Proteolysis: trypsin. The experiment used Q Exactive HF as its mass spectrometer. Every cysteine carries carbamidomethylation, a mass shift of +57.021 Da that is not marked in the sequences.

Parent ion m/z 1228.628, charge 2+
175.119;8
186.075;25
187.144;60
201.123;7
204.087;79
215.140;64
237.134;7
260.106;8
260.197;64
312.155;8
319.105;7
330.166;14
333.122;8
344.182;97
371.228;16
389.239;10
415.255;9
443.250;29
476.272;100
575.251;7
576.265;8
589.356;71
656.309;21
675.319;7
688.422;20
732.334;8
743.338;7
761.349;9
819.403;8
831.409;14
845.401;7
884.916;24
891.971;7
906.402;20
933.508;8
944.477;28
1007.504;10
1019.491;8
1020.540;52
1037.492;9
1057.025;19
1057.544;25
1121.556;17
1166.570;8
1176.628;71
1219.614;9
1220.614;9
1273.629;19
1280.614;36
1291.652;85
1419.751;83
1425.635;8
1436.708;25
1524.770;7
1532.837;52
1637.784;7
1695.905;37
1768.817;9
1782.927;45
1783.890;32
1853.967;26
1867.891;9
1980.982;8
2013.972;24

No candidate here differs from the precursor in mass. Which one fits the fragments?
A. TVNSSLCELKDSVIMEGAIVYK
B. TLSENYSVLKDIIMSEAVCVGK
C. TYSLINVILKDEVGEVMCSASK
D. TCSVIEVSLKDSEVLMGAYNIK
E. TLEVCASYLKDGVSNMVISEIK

Answer: E (TLEVCASYLKDGVSNMVISEIK). b and y ion matches: 1 for A, 3 for B, 0 for C, 1 for D and 30 for E.

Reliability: 99%
Marked peaks: {"y2": 260.197, "y3": 389.239, "y4": 476.272, "y5": 589.356, "y6": 688.422, "y8": 933.508, "y9": 1020.540, "y11": 1176.628, "y12": 1291.652, "y13": 1419.751, "y14": 1532.837, "y15": 1695.905, "y16": 1782.927, "y16^2+": 891.971, "y17": 1853.967, "y18^2+": 1007.504, "y20^2+": 1121.556, "b2": 215.140, "b3": 344.182, "b4": 443.250, "b7": 761.349, "b9": 1037.492, "b11": 1280.614, "b13": 1436.708, "b15": 1637.784, "b15^2+": 819.403, "b16": 1768.817, "b16^2+": 884.916, "b17": 1867.891, "b18": 1980.982, "y3-H2O": 371.228, "b6-H2O": 656.309, "b7-H2O": 743.338, "b8-H2O": 906.402, "b9-H2O": 1019.491, "a2": 187.144, "a4": 415.255, "precursor-H2O^2+": 1219.614, "internal-IS": 201.123, "internal-VC": 260.106, "internal-ISE-H2O": 312.155, "internal-CAS": 319.105, "internal-ISE": 330.166, "internal-SNM": 333.122}